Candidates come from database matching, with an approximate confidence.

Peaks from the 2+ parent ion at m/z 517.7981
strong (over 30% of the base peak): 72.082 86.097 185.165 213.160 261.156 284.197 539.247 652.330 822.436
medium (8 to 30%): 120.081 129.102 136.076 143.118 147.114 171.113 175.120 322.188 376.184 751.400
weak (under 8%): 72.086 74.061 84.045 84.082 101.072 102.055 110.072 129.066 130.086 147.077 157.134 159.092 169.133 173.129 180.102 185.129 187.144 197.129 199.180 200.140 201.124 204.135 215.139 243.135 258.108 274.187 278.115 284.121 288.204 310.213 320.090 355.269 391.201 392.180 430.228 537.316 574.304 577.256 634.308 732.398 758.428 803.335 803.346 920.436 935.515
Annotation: 147.114: y1 +K, 204.135: y2 +G, 261.156: y3 +G, 376.184: y4 +D, 539.247: y5 +Y, 652.330: y6 +L, 751.400: y7 +V, 822.436: y8 +A, 935.515: y9 +L, 213.160: b2 +VL, 284.197: b3 +A, 129.102: y1-H2O, 130.086: y1-NH3, 185.165: a2, 143.118: internal AV-CO, 157.134: internal LA-CO, 171.113: internal AV, 185.129: internal LA, 392.180: internal LYD, 72.082: immonium V, 84.082: immonium K-NH3, 86.097: immonium L/I, 136.076: immonium Y
Likeliest peptide: VLAVLYDGGK (prob. 99%)
Modified residues: none | Formula: C48H79N11O14 | Error: +0.8 ppm | Matched intensity: 81% | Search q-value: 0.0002 | From protein: Formate dehydrogenase (SMACR_02657, A0A8S9A2M9) | Species: Sordaria macrospora | Observed mass: 1033.582 Da | Residues the ladder does not order: none

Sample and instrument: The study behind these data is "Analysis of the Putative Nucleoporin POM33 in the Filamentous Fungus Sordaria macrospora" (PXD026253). The sample was taken from Sordaria macrospora. Digestion: trypsin. Measured on Q Exactive HF. The peak lists were processed by MaxQuant, which moves fragments of known charge to their 1+ m/z.